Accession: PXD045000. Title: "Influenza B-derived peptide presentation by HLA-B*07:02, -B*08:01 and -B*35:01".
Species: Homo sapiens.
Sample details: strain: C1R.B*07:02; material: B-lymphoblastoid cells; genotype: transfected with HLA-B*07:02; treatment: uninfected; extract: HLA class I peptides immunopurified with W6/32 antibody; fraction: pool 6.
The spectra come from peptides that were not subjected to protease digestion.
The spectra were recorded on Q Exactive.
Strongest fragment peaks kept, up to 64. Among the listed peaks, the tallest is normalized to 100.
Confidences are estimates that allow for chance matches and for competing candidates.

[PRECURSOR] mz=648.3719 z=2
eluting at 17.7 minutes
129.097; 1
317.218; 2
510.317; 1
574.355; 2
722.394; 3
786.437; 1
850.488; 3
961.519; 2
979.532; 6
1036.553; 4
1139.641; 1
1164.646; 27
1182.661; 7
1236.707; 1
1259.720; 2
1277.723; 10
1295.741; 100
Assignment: RPKQPDKEGKL
Reliability: fairly confident, 90%
Calculated monoisotopic mass: 1294.7357 Da
Matched intensity: 88%
Cleavages seen: 7 of 10
Source protein: PHD finger protein 20 (PHF20, Q9BVI0)
Neutral mass: 1294.729 Da
Order not fixed by the main ion series: P2-Q4, P5-D6
Peaks accounted for:
129.097; 1 = ?
317.218; 2 = y3
510.317; 1 = b4
574.355; 2 = y5
722.394; 3 = b6
786.437; 1 = y7
850.488; 3 = b7
961.519; 2 = b8-H2O
979.532; 6 = b8
1036.553; 4 = b9
1139.641; 1 = y10
1164.646; 27 = b10
1182.661; 7 = ?
1236.707; 1 = ?
1259.720; 2 = ?
1277.723; 10 = ?
1295.741; 100 = precursor